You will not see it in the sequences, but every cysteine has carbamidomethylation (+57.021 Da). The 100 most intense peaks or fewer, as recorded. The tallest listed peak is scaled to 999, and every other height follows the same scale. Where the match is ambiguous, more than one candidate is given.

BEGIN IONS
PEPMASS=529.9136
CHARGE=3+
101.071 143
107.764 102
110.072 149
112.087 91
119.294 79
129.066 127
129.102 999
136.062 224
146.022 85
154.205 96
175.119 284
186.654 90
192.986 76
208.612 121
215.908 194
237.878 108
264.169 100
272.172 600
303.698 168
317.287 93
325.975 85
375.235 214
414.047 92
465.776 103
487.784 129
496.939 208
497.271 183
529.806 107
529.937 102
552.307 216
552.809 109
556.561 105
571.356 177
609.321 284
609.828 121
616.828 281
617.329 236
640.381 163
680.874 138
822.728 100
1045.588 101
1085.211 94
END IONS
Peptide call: unassigned
Measured neutral mass: 1586.719 Da

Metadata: The sample originates from Homo sapiens. Sample details: material: cultured cells (cell line). MS used: Q Exactive HF.